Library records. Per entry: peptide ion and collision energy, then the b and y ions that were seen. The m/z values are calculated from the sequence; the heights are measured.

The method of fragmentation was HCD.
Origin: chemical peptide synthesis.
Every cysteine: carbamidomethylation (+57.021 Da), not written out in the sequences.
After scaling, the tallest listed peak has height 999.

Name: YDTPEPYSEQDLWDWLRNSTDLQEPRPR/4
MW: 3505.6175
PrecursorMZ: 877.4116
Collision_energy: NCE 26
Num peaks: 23
263.166 84 y4^2
279.098 338 b2
380.145 169 b3
448.259 169 y7^2
477.198 14 b4
525.326 42 y4
589.980 56 y14^3
606.241 84 b5
628.322 14 y15^3
690.349 14 y16^3
728.043 42 y17^3
766.386 28 y18^3
852.086 42 y20^3
881.097 169 y21^3
884.466 84 y14^2
935.451 70 y22^3
967.802 999 y23^3
1010.816 84 y24^3
1043.167 324 y25^3
1091.561 28 y17^2
1115.192 28 y27^3
1321.141 14 y21^2
1451.199 28 y23^2

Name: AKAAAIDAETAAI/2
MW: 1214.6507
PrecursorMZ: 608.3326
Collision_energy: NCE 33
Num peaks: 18
132.102 769 y1
200.139 170 b2
203.139 999 y2
271.176 70 b3
274.176 60 y3
342.214 220 b4
356.703 40 b8^2
413.251 240 b5
421.224 70 b9^2
471.748 160 b10^2
507.267 70 b11^2
526.335 330 b6
641.362 230 b7
712.399 250 b8
841.441 290 b9
942.489 350 b10
1013.526 400 b11
1084.563 280 b12

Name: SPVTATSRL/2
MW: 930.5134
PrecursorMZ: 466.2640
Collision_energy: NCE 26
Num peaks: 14
132.102 30 y1
185.092 260 b2
284.160 190 b3
374.222 20 y7^2
375.235 50 y3
385.208 90 b4
400.717 30 b8^2
422.748 300 y8^2
456.245 30 b5
476.283 190 y4
547.320 390 y5
648.367 999 y6
747.436 410 y7
844.489 20 y8